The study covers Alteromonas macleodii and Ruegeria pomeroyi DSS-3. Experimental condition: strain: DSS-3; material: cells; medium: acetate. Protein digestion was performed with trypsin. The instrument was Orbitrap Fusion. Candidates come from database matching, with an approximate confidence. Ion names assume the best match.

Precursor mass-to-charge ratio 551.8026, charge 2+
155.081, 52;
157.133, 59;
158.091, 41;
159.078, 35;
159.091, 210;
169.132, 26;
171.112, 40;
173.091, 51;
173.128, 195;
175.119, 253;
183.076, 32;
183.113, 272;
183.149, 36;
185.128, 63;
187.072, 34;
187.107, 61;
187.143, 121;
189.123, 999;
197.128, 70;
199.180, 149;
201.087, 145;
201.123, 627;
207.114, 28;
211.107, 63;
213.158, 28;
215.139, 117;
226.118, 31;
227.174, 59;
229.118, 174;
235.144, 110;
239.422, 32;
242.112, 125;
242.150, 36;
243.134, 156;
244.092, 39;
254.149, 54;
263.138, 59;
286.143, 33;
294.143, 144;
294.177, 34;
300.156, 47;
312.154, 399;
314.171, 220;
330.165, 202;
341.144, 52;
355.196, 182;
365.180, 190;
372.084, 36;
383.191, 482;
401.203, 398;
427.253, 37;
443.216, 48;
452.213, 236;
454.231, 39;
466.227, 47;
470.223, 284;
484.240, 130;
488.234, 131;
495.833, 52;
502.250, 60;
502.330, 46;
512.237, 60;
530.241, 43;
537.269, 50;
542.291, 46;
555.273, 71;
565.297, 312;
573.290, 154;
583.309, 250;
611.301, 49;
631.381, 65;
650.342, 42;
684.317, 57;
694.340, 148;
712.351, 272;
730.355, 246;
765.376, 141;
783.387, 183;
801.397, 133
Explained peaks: 155.081 (internal TA-H2O), 157.133 (internal AI-CO), 159.078 (internal AS), 171.112 (y2-H2O), 173.091 (internal TA), 183.076 (internal EA-H2O), 185.128 (internal AI), 189.123 (y2), 199.180 (internal IL-CO), 201.087 (internal EA), 201.123 (a2), 211.107 (b2-H2O), 215.139 (internal IE-CO), 227.174 (internal IL), 229.118 (b2), 243.134 (internal IE), 312.154 (b3-H2O), 314.171 (internal IEA), 330.165 (b3), 383.191 (b4-H2O), 401.203 (b4), 427.253 (internal IEAI), 470.223 (b5-H2O), 488.234 (b5), 583.309 (b6-H2O), 712.351 (b7-H2O), 730.355 (b7), 783.387 (b8-H2O), 801.397 (b8)
Top hit: EVTASIEAILG (prob. 0.99)
Molecular formula: C48H83N11O18 | Intensity explained: 58% | Bonds covered: 7 of 10 | Protein: Adenylate kinase (adk-1, Q5LW36) | Taxon: Ruegeria pomeroyi | Observed mass: 1101.591 Da | Stretches of unproven order: E1-V2, I6-E7, L10-G11